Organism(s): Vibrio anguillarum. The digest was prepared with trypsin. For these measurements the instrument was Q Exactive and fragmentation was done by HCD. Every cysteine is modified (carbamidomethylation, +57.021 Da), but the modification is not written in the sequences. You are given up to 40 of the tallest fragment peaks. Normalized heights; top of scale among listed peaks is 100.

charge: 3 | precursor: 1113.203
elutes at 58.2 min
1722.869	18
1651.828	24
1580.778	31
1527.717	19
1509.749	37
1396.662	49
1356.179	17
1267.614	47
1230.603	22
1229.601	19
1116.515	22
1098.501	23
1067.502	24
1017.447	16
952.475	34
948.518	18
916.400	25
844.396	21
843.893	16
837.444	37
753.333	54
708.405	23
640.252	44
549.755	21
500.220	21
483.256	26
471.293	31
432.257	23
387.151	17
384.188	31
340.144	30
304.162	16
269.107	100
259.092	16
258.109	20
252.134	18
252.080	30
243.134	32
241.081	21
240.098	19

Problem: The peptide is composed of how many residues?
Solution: Residues: 29.

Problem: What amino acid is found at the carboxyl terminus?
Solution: Arginine, written R.

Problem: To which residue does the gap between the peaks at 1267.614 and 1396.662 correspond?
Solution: The residue matching the gap of 129.048 is glutamate (E), residue mass 129.043.

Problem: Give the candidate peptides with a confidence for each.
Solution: MHADNAIYTVIEEQAAALESLDDEYLKER (confidence 99%)

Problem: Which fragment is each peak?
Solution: 240.098 = int EQ-H2O | 241.081 = int EE-H2O | 243.134 = int IE | 258.109 = int EQ | 259.092 = int EE | 269.107 = b(2) | 304.162 = y(2) | 340.144 = b(3) | 387.151 = int EEQ | 432.257 = y(3) | 500.220 = b(9)-H2O^2+ | 549.755 = b(10)-H2O^2+ | 640.252 = b(6) | 708.405 = y(5) | 753.333 = b(7) | 837.444 = y(6) | 843.893 = b(15)^2+ | 844.396 = b(15)^2+ M+1 | 916.400 = b(8) | 952.475 = y(7) | 1017.447 = b(9) | 1067.502 = y(8) | 1098.501 = b(10)-H2O | 1116.515 = b(10) | 1229.601 = b(11) | 1230.603 = b(11) M+1 | 1267.614 = y(10) | 1396.662 = y(11) | 1509.749 = y(12) | 1580.778 = y(13) | 1651.828 = y(14) | 1722.869 = y(15)

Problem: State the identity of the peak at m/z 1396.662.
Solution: The annotation at m/z 1396.662 is y(11), which stands for the last 11 residues (ESLDDEYLKER), charge 1+.

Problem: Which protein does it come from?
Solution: Phosphoenolpyruvate-protein phosphotransferase (ptsI, A0ABD4QV93), residues 98 to 126.

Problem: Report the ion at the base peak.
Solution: The m/z 269.107 peak is b(2), meaning the first 2 residues (MH), charge 1+.

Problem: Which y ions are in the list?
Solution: y2, y3, y5, y6, y7, y8, y10, y11, y12, y13, y14 and y15.